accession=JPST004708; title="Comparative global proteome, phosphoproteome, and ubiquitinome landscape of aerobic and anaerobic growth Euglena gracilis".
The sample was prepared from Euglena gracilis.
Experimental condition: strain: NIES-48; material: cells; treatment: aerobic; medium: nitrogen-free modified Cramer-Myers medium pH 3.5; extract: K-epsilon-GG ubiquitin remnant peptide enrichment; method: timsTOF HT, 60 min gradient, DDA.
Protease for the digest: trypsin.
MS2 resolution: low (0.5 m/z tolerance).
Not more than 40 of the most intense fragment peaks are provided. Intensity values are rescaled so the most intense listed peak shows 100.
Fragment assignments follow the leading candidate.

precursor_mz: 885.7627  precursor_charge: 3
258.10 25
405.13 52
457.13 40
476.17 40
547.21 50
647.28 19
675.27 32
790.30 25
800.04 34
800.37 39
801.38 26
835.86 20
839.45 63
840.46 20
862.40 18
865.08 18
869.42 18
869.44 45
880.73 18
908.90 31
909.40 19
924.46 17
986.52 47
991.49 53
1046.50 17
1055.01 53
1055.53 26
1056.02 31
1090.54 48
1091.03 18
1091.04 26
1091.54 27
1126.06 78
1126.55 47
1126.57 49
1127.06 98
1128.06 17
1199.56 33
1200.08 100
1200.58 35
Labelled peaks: 839.45: y7 | 986.52: y8 | 869.44: y14 2+ | 991.49: y16 2+ | 1055.01: y17 2+ | 1090.54: y18 2+ | 1126.06: y19 2+ | 1199.56: y20 2+ | 800.37: y20 3+ | 862.40: y21 3+ | 258.10: b2 | 405.13: b3 | 476.17: b4 | 547.21: b5 | 675.27: b6 | 790.30: b7 | 835.86: b14 2+ | 908.90: b15 2+ | 924.46: y15-H2O 2+ | 1127.06: b19-H2O 2+ | 647.28: a6 | 1046.50: y17-NH3 2+ or y17-H2O 2+ | 840.46: y7 isotope
Candidate: AWM[Oxidation]AAQDQPHEQFIFPEEVLPR
Assignment confidence: probable
Molecular formula: C121H175N31O35S
Theoretical neutral mass: 2654.2588 Da
Explained intensity: 63%
Stretches of unproven order: P9-I14, P16-R22